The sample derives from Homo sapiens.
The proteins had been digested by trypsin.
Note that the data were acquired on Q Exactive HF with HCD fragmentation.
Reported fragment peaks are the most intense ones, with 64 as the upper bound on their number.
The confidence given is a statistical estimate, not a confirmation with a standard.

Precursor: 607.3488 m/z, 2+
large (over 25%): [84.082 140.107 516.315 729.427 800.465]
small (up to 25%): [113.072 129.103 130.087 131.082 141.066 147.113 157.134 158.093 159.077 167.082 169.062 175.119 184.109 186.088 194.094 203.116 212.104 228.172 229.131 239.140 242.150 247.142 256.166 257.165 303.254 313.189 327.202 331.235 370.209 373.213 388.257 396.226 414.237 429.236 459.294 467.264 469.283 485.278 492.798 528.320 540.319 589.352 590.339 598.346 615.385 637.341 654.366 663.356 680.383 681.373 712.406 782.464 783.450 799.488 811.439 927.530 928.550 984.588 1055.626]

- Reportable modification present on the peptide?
  Yes. To report: propionylation on K4 and propionylation on K11.

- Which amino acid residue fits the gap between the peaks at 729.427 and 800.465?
  That is a gap of 71.038, so it matches alanine (A) (residue mass 71.037).

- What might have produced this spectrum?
  GTAK[Propionyl]ANVGAGK[Propionyl]K 90%

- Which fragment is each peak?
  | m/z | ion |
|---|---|
| 84.082 | imm(K-NH3) |
| 129.103 | y1-H2O |
| 130.087 | y1-NH3 |
| 131.082 | a2 |
| 141.066 | b2-H2O |
| 147.113 | y1 |
| 158.093 | internal AN-CO |
| 159.077 | b2 |
| 186.088 | internal AN |
| 212.104 | b3-H2O |
| 228.172 | internal AK[Propionyl]-CO |
| 242.150 | internal GK[Propionyl] |
| 256.166 | internal AK[Propionyl] |
| 313.189 | internal AGK[Propionyl] |
| 327.202 | internal AK[Propionyl]A |
| 331.235 | y2 |
| 370.209 | internal K[Propionyl]AN |
| 388.257 | y3 |
| 396.226 | b4-H2O |
| 414.237 | b4 |
| 459.294 | y4 |
| 467.264 | b5-H2O |
| 485.278 | b5 |
| 492.798 | y9++ |
| 516.315 | y5 |
| 528.320 | y10++ |
| 598.346 | p-H2O++ |
| 615.385 | y6 |
| 712.406 | y7-NH3 |
| 729.427 | y7 |
| 800.465 | y8 |
| 984.588 | y9 |
| 1055.626 | y10 |

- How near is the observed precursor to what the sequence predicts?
  The calculated m/z equals 607.3486; accordingly, the error equals +0.3 ppm.

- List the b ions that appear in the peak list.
  b2, b4 and b5.

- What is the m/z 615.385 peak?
  You are looking at y6 at m/z 615.385, which corresponds to the last 6 residues (VGAGKK), charge 1+.